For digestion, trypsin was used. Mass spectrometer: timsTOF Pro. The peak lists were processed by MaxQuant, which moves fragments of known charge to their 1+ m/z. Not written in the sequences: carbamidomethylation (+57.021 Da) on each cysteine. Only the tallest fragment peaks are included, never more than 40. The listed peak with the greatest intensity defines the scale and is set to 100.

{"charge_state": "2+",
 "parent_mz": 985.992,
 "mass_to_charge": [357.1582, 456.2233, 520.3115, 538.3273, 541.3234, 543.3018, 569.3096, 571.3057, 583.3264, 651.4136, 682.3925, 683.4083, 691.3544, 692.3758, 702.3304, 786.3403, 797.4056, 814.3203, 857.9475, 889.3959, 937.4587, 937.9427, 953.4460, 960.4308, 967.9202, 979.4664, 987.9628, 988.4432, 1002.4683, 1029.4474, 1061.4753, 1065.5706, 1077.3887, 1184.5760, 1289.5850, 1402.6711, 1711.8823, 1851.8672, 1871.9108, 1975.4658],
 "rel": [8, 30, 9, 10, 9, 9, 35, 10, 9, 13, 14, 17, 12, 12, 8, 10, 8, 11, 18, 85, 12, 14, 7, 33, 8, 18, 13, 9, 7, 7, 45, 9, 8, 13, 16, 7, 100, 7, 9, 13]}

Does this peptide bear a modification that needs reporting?
No, none to report.

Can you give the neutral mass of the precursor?
1969.969 Da; that is (m/z − 1.00728) times 2.

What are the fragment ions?
889.40 → y8
960.43 → y9 +A
1061.48 → y10 +T
1289.59 → y12 +DL
1402.67 → y13 +I
1711.88 → y16 +PVL
1871.91 → y17 +C
357.16 → b3 +VCP
456.22 → b4 +V
569.31 → b5 +L
682.39 → b6 +I
538.33 → internal PVLID

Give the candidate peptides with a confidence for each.
#1 VCPVLIDLTAPDSNDDVK (high)